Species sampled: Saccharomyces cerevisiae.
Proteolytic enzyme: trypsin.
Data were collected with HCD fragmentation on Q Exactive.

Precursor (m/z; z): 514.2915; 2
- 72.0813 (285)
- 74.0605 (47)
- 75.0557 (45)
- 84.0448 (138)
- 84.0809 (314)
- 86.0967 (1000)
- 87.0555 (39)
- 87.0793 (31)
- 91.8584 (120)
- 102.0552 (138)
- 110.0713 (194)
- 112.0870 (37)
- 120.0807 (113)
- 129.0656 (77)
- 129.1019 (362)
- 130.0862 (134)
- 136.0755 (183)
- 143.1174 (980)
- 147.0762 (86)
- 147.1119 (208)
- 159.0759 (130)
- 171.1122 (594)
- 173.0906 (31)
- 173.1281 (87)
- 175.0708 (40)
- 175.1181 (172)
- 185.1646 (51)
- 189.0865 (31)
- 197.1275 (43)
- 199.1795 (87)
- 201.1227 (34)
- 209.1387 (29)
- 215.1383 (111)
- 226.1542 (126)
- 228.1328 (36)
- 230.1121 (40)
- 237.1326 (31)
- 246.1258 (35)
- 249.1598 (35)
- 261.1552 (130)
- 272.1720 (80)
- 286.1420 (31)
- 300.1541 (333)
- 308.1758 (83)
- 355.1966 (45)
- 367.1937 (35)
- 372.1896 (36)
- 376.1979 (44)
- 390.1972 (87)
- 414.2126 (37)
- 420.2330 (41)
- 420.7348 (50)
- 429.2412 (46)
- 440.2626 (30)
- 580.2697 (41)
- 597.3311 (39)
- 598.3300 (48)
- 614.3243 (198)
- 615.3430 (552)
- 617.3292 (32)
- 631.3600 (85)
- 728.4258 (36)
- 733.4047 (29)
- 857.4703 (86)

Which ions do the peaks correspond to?
147.1119: y1 +K, 261.1552: y2 +N, 390.1972: y3 +E, 615.3430: y5 +PK, 308.1758: y5++, 728.4258: y6 +I, 857.4703: y7 +E, 429.2412: y7++, 171.1122: b2 +GI, 300.1541: b3 +E, 129.1019: y1-H2O, 130.0862: y1-NH3, 372.1896: y3-H2O, 597.3311: y5-H2O, 420.2330: y7-H2O++, 143.1174: a2, 226.1542: int PK, 355.1966: int PKE, 84.0448: imm E-H2O, 84.0809: imm K-NH3, 86.0967: imm L/I, 87.0555: imm N, 102.0552: imm E

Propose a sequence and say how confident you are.
GIEIPKENK (confident)